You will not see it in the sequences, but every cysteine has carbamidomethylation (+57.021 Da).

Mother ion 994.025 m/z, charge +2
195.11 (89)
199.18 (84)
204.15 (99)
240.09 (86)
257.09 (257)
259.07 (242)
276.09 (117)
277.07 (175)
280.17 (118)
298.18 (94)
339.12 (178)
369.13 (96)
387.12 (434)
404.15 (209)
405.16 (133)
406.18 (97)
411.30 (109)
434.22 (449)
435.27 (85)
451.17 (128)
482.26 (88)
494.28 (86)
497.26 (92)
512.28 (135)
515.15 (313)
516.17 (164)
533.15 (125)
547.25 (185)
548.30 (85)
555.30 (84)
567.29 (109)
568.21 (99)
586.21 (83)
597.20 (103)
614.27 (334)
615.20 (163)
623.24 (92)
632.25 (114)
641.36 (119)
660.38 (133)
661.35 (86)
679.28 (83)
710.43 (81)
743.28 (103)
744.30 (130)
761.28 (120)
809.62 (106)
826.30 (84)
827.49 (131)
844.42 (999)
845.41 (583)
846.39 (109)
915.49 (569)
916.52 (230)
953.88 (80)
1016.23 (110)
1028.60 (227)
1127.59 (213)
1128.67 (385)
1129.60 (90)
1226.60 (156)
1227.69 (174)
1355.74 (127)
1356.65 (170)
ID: EM(ox)QQVEVVIAPSLLTEGK
Probability: 99%
Calculated monoisotopic mass: 1986.0343 Da; Intensity explained: 57%; Cleavages seen: 13 of 17; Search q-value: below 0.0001; Protein's organism: Trichodesmium erythraeum
Annotated peaks: 204.15 (y2), 259.07 (b2-18), 277.07 (b2), 387.12 (b3-18), 405.16 (b3), 434.22 (y4), 435.27 (y4 13C), 515.15 (b4-18), 533.15 (b4), 547.25 (y5), 548.30 (y5 13C), 614.27 (b5-18), 632.25 (b5), 660.38 (y6), 743.28 (b6-18), 744.30 (b6-17), 761.28 (b6), 844.42 (y8), 845.41 (y8 13C), 915.49 (y9), 916.52 (y9 13C), 1028.60 (y10), 1127.59 (y11), 1226.60 (y12), 1355.74 (y13)

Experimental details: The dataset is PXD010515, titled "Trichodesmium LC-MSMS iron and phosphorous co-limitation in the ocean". The sample was obtained from Trichodesmium erythraeum IMS101. Experimental condition: strain: IMS101. The peptides result from digestion with trypsin. The mass spectrometer was Orbitrap Fusion. Fragments were measured at unit resolution, so match them within 0.5 m/z.